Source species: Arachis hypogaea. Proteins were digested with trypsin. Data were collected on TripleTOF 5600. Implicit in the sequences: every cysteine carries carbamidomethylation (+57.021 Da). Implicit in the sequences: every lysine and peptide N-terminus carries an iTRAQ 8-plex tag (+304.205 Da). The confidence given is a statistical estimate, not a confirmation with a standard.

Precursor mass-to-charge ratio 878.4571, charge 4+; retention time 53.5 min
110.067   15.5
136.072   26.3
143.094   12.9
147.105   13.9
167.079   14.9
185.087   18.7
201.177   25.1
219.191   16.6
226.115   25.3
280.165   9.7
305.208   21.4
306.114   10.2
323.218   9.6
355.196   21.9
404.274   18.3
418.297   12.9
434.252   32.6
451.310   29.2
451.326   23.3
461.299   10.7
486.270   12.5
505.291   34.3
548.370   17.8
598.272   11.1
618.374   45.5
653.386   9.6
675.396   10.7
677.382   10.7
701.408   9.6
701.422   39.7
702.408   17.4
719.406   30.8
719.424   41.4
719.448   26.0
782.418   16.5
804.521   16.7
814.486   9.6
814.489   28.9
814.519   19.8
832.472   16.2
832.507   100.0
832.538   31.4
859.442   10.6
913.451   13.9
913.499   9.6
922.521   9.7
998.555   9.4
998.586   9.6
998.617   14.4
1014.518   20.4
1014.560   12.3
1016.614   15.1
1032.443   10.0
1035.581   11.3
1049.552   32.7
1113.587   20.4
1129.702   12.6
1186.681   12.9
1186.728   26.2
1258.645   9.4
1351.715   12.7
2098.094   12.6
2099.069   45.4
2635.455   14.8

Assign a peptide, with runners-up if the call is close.
EALTLPSIGINPQFINFTHVTMESDK
Chance of being right: 99%
Also possible: none found

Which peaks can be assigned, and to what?
451.326 y1, 653.386 y3, 782.418 y4, 913.451 y5, 1014.518 y6, 1113.587 y7, 2098.094 y15, 1049.552 y15²⁺, 434.252 b1, 505.291 b2, 618.374 b3, 719.424 b4, 832.507 b5, 1186.681 b9, 701.408 b4-H2O, 814.489 b5-H2O, 998.586 b7-H2O, 355.196 internal PSIG, 486.270 internal PQFI

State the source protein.
Clathrin heavy chain (Ahy_A07g031850, A0A445C5B9), residues 12 to 37 (other genes whose proteins hold it: 1).

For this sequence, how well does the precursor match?
The theoretical m/z is 878.4745, which gives an error of -19.8 ppm.